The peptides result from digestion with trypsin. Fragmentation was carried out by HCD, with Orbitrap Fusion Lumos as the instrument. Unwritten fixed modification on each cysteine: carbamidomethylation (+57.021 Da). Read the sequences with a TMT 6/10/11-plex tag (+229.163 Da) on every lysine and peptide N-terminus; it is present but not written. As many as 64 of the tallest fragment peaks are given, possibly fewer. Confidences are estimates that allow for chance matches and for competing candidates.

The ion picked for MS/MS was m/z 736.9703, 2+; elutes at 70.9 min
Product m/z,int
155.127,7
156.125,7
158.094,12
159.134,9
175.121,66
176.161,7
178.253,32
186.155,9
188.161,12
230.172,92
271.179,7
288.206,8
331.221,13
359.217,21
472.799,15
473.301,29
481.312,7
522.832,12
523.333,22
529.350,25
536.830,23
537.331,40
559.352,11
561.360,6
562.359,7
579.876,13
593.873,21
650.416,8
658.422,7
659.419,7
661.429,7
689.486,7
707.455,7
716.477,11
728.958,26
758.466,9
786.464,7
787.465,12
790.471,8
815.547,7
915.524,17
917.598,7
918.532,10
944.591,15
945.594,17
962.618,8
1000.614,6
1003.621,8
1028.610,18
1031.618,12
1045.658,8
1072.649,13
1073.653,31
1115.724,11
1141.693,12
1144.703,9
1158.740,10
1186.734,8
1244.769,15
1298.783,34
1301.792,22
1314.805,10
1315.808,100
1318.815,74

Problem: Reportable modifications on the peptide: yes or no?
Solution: None.

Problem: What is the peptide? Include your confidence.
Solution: EKVEQLIR, probability 0.99

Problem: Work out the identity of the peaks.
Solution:
ion	m/z
cleaved tag	230.172
y1	175.121
y4	529.350
b5++	536.830
b1	359.217
b4 iso1	945.594
b4++	472.799
b4	944.591
a1	331.221
b5	1072.649
y1-NH3	158.094
b2	716.477
y2	288.206
y2-NH3	271.179
b3	815.547

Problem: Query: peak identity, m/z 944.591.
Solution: m/z 944.591 is identified as b4, representing the first 4 residues (EKVE), charge 1+.

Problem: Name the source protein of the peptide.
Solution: Nitroreductase (Dhaf_1183, B8G126), residues 24 to 31.

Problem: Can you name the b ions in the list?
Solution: b1, b2, b3, b4 and b5.